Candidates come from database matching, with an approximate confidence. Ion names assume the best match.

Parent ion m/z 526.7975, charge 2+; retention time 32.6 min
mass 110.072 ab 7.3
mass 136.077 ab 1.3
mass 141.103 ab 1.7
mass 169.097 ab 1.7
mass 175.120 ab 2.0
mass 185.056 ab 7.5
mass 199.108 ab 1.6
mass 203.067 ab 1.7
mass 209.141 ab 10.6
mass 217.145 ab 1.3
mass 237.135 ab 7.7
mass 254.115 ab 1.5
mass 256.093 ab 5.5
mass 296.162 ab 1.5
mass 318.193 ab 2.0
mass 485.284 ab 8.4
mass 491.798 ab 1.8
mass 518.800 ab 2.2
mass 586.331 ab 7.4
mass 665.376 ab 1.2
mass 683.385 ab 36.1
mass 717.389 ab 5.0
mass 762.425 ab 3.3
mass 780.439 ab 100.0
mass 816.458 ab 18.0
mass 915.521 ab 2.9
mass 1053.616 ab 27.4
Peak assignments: 816.46 = y8, 209.14 = a2, 237.14 = b2, 110.07 = imm(H), 717.39 = y7, 915.52 = y9, 318.19 = b3-H2O, 175.12 = y1
Possible sequences:
1) HVVSSAPSLR, 90%
Error: +2.9 ppm; Matched intensity: 21%; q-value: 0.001; From protein: Transmembrane protein 201 (TMEM201, Q5SNT2); Neutral mass: 1051.580 Da

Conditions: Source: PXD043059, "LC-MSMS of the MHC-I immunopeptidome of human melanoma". Sample species: Homo sapiens. The sample: extract: MHC class I immunoprecipitated peptides. Keep in mind that nobody digested this sample with a protease before measuring it. The spectra were recorded on orbitrap.